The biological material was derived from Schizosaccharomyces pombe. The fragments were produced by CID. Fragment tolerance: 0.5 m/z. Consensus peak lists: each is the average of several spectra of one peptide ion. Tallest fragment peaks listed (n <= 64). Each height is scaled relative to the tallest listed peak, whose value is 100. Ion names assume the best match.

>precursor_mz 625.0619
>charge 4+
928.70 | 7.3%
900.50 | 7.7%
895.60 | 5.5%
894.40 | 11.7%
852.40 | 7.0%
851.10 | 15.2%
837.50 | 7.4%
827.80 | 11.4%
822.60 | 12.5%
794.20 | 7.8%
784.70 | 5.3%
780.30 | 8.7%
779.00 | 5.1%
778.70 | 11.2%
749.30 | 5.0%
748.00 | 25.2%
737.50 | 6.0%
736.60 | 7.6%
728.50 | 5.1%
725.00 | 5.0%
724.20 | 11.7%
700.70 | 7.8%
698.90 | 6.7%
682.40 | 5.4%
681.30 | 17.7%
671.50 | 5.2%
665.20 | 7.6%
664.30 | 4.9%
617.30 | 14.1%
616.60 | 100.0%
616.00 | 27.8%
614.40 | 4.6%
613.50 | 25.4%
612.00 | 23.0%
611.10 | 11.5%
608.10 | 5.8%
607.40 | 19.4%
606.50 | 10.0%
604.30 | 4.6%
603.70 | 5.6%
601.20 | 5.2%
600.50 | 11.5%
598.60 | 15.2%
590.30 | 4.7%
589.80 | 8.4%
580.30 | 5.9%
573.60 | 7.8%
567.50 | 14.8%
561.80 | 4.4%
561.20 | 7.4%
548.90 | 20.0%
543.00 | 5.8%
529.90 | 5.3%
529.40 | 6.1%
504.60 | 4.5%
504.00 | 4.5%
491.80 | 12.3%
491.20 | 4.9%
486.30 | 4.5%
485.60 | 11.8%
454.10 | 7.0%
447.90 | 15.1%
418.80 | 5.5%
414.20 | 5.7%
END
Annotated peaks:
681.30	y5
780.30	y6 +V
894.40	y7 +N
447.90	y7++
822.60	y14++
548.90	y14+++
748.00	y19+++
606.50	b16+++
682.40	y5 M+1
895.60	y7 M+1
Peptide matches:
- QQFTHPDGDHLTLLNVYHAYK, 0.99
Modified residues: none
Chemical formula: C114H165N31O33
Share of listed intensity explained: 19%
Organism: Schizosaccharomyces pombe
Residues whose order the peaks leave open: F3-D7, G8-L14, Y17-K21